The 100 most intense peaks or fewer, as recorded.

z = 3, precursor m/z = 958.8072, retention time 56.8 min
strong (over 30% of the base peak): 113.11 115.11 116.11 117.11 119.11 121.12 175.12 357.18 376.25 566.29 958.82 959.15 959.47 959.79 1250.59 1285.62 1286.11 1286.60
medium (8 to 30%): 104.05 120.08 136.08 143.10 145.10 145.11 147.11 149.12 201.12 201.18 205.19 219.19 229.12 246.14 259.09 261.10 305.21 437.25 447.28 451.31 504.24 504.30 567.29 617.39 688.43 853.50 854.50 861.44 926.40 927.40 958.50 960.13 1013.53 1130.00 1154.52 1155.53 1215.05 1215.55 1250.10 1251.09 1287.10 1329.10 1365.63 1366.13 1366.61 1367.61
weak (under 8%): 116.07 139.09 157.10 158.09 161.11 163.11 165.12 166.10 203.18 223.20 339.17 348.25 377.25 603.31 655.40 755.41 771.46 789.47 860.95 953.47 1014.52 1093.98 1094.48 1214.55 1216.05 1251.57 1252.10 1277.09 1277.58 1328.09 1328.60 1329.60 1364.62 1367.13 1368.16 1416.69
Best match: (itraq8)-AAGLATMISTMRPDIDNMDEYVR, probability 99%
Modified residues: an iTRAQ 8-plex tag on the N-terminus
Calculated monoisotopic mass: 2873.4028 Da
Precursor mass error: -1.1 ppm
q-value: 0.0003
Observed mass: 2873.400 Da
Fragment annotation: 104.05 M immonium | 113.11 tag reporter | 115.11 tag reporter | 116.11 tag reporter | 117.11 tag reporter | 119.11 tag reporter | 121.12 tag reporter | 136.08 Y immonium | 158.09 y1-NH3+ | 175.12 y1+ | 201.12 IS internal | 229.12 DI internal | 305.21 whole tag | 348.25 a1+ | 376.25 b1+ | 377.25 b1+ iso1 | 437.25 y3+ | 447.28 b2+ | 504.30 b3+ | 566.29 y4+ | 567.29 y4+ iso1 | 617.39 b4+ | 688.43 b5+ | 771.46 b6-H2O+ | 789.47 b6+ | 860.95 b14++ | 926.40 y7+ | 927.40 y7+ iso1 | 1093.98 y18++ | 1094.48 y18++ iso1 | 1154.52 y9+ | 1155.53 y9+ iso1 | 1214.55 y21++ | 1215.05 y21++ iso1 | 1215.55 y21++ iso2 | 1216.05 y21++ iso3 | 1250.10 y22++ | 1366.61 y11+ | 1367.61 y11+ iso1

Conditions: The proteins were cleaved with trypsin. Instrument of acquisition: Q Exactive.